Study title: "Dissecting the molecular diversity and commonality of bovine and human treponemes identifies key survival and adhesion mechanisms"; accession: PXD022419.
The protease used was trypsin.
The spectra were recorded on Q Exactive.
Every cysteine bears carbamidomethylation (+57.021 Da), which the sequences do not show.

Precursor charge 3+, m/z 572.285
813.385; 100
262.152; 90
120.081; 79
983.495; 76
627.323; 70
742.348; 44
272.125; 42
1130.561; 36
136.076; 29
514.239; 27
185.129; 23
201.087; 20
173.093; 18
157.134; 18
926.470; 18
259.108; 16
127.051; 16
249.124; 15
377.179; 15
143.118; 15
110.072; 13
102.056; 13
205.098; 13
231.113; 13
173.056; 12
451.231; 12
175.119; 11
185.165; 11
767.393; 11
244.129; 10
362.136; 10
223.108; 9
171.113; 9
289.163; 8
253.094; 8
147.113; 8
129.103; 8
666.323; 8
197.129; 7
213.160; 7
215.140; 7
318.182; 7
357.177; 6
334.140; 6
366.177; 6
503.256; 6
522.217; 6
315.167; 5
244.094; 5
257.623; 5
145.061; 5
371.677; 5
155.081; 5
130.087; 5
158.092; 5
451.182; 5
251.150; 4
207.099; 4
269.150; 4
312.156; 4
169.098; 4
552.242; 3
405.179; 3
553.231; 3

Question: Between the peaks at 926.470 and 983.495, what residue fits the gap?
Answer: Subtraction gives 57.025, which matches the residue mass of glycine (G) (57.021).

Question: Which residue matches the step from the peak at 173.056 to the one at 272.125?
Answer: The separation is 99.069, consistent with valine (V) at residue mass 99.068.

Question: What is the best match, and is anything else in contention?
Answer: GDVLAEFGLADLHDSR
Chance of being right: 0.99

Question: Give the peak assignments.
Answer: y1 (175.119), y2 (262.152), y3 (377.179), y4 (514.239), y4²⁺ (257.623), y5 (627.323), y6 (742.348), y6²⁺ (371.677), y7 (813.385), y8 (926.470), y9 (983.495), y10 (1130.561), b2 (173.056), b3 (272.125), y1-NH3 (158.092), a2 (145.061), a3 (244.129), internal GL-CO (143.118), internal LA-CO (157.134), internal GL (171.113), internal AE-CO (173.093), internal LA (185.129), internal VL-CO (185.165), internal AE (201.087), internal FG (205.098), internal VL (213.160), internal LH (251.150), internal HD (253.094), internal FGL (318.182), internal EFG (334.140), internal GLAD (357.177), internal DLH (366.177), internal AEFG (405.179), Imm-E (102.056), Imm-H (110.072), Imm-F (120.081)

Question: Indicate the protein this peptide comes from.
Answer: Uncharacterized protein (TPHV1_160048, A0A0B7GUM9, Treponema phagedenis), residues 217 to 232 (not unique: other genes encoding it, 1).